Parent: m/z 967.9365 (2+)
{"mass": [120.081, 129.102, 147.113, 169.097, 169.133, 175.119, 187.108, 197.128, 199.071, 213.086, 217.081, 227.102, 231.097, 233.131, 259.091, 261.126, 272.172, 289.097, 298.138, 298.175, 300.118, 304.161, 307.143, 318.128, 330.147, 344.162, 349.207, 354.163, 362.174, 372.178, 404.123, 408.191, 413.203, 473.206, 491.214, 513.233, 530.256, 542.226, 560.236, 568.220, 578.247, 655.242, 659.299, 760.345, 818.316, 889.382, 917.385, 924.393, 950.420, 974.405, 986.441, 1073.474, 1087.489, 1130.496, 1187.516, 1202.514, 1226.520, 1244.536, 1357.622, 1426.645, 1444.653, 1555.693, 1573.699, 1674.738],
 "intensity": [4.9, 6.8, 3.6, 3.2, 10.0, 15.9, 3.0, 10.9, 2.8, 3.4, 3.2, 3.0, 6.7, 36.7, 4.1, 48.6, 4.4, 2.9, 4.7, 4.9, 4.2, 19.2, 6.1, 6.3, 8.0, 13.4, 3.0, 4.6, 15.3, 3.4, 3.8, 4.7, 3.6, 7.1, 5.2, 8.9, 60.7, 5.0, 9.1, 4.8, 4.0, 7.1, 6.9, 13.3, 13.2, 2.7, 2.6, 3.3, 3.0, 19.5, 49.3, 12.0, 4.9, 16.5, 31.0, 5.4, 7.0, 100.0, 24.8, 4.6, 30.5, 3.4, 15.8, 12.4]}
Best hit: M(ox)LTESLGGGSPETEPEER
Match probability: 0.99
Other possibilities: n/a
Mods: oxidation on M1; Matched intensity: 81%; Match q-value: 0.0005; Precursor neutral mass: 1933.858 Da; Stretches of unproven order: M1-L2, P15-E16
Ions assigned:
175.119  y(1)+
197.128  b(2)-CH4SO+
199.071  internal ES-H2O
213.086  internal TE-H2O
217.081  internal ES
227.102  internal PE
231.097  internal TE
233.131  a(2)+
259.091  internal EE
261.126  b(2)+
298.175  b(3)-CH4SO+
300.118  internal TES-H2O
304.161  y(2)+
318.128  internal TES
344.162  b(3)-H2O+
362.174  b(3)+
473.206  b(4)-H2O+
491.214  b(4)+
513.233  y(4)-NH3+
530.256  y(4)+
560.236  b(5)-H2O+
578.247  b(5)+
659.299  y(5)+
760.345  y(6)+
889.382  y(7)+
986.441  y(8)+
1073.474  y(9)+
1130.496  y(10)+
1187.516  y(11)+
1226.520  y(12)-H2O+
1244.536  y(12)+
1357.622  y(13)+
1426.645  y(14)-H2O+
1444.653  y(14)+
1555.693  y(15)-H2O+
1573.699  y(15)+
1674.738  y(16)+

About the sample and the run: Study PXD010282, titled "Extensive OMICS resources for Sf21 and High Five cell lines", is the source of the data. The study's record names Spodoptera frugiperda and Trichoplusia ni. Conditions of this sample: strain: Sf21; material: cells; extract: tryptic peptides, high pH reversed-phase prefractionated; method: MaxQuant Andromeda peak list, HCD FTMS. Protease for the digest: trypsin. Fragment peaks have been charge-reduced to 1+ wherever their charge could be determined.